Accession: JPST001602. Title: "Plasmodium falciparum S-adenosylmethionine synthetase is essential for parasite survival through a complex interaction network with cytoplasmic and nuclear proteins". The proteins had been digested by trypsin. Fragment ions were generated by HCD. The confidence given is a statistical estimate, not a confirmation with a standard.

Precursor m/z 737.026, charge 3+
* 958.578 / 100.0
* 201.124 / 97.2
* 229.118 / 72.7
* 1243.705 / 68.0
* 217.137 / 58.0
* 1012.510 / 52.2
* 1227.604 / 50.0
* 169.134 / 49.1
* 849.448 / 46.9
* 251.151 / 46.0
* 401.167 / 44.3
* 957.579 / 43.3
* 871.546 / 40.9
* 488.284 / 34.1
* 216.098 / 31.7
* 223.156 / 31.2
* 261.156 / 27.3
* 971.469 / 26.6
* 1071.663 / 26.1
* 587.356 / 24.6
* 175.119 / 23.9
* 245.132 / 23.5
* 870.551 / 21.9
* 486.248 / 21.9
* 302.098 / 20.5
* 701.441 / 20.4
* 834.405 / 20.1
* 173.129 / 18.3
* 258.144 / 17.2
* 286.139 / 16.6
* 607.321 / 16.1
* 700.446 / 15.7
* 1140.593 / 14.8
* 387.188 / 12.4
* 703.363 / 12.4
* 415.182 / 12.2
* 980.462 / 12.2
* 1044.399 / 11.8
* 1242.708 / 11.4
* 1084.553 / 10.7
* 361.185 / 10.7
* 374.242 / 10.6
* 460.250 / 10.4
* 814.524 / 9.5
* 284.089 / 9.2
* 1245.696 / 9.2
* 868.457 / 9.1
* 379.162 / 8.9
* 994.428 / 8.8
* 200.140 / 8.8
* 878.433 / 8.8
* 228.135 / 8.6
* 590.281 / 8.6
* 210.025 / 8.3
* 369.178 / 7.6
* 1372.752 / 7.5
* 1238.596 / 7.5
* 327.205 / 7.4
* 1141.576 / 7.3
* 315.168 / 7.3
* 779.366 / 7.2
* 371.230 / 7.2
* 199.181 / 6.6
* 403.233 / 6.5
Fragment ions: y5 590.281, y6 703.363, y7 834.405, y8 971.469, y9 1084.553, b2 251.151, b11 1238.596, y2-H2O 258.144, b9-H2O 994.428, a2 223.156
Sequence: HLTNNTDDTILHMIENAEK - 90%
Modified residues: none
Formula: C92H149N27O34S
Theoretical neutral mass: 2208.0481 Da
Backbone bonds with an ion: 6 of 18
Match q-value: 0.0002
Precursor neutral mass: 2208.056 Da
Further peaks fit a co-eluting peptide: VEGDISGLLVNINK (2+, m/z 735.91): b2 229.118, y2 261.156, b3 286.139, y3 374.242, b4 401.167, y4 488.284, y5 587.356, y9 957.579, y12 1242.708